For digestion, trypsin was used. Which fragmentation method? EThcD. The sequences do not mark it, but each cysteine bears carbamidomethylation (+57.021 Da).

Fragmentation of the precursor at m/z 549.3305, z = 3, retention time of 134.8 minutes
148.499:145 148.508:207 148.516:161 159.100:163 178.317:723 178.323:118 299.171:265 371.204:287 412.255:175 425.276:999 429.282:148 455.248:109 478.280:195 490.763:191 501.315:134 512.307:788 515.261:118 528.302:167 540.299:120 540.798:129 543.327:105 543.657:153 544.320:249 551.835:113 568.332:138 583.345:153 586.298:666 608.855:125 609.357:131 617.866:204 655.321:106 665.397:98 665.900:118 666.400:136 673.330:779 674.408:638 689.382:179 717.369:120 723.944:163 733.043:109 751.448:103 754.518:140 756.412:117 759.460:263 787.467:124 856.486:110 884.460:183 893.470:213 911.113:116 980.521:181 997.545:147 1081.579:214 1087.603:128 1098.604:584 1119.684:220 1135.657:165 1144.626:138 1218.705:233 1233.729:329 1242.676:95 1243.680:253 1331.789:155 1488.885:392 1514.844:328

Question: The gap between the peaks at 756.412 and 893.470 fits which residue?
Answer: The difference is 137.058, which corresponds to histidine (H), residue mass 137.059.

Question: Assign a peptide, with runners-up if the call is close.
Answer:
  GAAVLVILHDLNLAAR 99%

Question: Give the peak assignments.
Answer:
| m/z | ion |
|---|---|
| 544.320 | y5 |
| 455.248 | y8++ |
| 1135.657 | y10 |
| 568.332 | y10++ |
| 617.866 | y11++ |
| 674.408 | y12++ |
| 723.944 | y13++ |
| 759.460 | y14++ |
| 159.100 | z1 |
| 528.302 | z5 |
| 756.412 | z7 |
| 893.470 | z8 |
| 1218.705 | z11 |
| 1331.789 | z12 |
| 666.400 | z12++ |
| 751.448 | z14++ |
| 299.171 | b4 |
| 412.255 | b5 |
| 551.835 | b11++ |
| 608.855 | b12++ |
| 665.397 | b13++ |
| 429.282 | c5 |
| 754.518 | c8 |
| 1119.684 | c11 |
| 1233.729 | c12 |
| 1488.885 | c15 |
| 609.357 | y11-NH3++ |
| 665.900 | y12-NH3++ |
| 543.327 | precursor-H2O+++ |
| 543.657 | precursor-NH3+++ |

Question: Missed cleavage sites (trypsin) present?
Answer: No, none.